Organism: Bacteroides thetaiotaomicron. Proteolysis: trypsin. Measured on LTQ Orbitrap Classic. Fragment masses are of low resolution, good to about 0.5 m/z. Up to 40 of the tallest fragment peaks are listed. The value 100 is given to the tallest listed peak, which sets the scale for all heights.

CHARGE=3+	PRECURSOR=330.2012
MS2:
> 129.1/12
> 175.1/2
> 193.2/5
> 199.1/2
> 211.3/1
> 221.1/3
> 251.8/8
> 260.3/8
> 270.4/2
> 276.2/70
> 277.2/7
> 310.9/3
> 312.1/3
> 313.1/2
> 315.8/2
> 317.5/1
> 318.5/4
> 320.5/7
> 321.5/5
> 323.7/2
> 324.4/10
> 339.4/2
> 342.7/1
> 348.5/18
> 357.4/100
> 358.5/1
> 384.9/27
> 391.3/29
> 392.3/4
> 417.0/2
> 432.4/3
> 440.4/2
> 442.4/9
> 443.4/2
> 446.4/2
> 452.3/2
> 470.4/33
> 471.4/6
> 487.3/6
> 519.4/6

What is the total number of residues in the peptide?
Residues: 8.

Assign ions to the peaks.
mz,ion
357.4,b6(2+)
276.2,y2
470.4,b4
391.3,y3
348.5,b6-H2O(2+)
324.4,parent-H2O(3+)
442.4,a4
260.3,y4(2+)
471.4,b4 isotope
519.4,y4
392.3,y3 isotope
270.4,b2

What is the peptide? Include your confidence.
RISIKDTR
Posterior probability: 99%

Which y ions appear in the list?
y2, y3 and y4.

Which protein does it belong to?
Phosphoenolpyruvate carboxykinase (ATP) (pckA, Q8A414), residues 444 to 451.

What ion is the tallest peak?
The peak at m/z 357.4 is b6(2+): the first 6 residues (RISIKD), charge 2+.

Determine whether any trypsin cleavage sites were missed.
n = 2; after R1 and K5.